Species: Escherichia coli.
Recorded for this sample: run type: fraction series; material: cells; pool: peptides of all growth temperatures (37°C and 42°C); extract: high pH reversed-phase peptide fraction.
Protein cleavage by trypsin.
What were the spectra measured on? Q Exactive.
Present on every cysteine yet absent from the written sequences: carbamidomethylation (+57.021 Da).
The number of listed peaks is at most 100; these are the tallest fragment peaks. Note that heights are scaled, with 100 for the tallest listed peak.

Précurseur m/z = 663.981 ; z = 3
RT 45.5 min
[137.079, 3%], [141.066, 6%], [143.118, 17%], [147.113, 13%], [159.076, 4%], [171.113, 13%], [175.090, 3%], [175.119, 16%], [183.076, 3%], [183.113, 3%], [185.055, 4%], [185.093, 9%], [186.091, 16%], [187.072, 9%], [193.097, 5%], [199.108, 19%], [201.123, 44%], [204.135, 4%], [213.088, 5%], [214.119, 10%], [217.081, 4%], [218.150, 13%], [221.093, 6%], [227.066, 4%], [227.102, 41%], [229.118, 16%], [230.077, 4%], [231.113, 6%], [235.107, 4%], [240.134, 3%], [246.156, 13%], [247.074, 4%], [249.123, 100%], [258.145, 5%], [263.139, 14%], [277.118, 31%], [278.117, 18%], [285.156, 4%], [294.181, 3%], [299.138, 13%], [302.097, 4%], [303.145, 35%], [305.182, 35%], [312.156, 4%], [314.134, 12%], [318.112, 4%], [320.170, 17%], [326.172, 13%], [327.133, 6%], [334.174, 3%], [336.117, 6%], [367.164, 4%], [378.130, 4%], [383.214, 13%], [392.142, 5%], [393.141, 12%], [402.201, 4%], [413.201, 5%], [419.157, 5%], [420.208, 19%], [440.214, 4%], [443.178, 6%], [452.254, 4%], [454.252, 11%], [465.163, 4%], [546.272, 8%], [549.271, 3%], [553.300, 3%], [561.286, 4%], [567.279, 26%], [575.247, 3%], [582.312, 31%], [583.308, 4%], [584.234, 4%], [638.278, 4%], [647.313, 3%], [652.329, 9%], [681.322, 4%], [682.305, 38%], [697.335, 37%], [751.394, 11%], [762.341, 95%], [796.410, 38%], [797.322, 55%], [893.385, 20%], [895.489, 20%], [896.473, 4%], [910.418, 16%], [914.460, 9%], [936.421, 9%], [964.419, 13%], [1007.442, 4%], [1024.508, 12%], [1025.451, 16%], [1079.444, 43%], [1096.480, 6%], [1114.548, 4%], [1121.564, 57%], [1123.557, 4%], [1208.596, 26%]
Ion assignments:
ion	m/z
a2	249.123
y10	1121.564
y7	796.410
y6	697.335
b2	277.118
y5	582.312
y11	1208.596
y8	895.489
y1	175.119
y2	246.156
y3	383.214
int. PEV	326.172
y9	1024.508
int. SPE	314.134
int. DGYG	393.141
y4	454.252
y12-H2O++	652.329
int. DGY	336.117
int. SPEV	413.201
int. GLS	258.145
b3	392.142
y10++	561.286
int. EDGY	465.163
int. EDG	302.097
int. GLS-H2O	240.134
int. YGL	334.174
Best hit: FEDGYGLSPEVVDQAHAR
Match confidence: 0.99
Other contenders: none close
Chemical formula: C87H128N24O30
Calculated mass: 1988.9228 Da
Matched intensity: 35%
Backbone bonds with an ion: 13 of 17
Source protein: Single-stranded-DNA-specific exonuclease RecJ (recJ, P21893)
Location: 111-128
Taxon: Escherichia coli
Neutral mass: 1988.921 Da
Likely interfering peptide: YRPETDMADLDNFDSAK/3 at m/z 663.29, with y1 147.113, y2 218.150, y3 305.182, b2 320.170, y4 420.208, y5 567.279, b5 647.313, y6 681.322, b6 762.341, b7 893.385, b8 964.419, b9 1079.444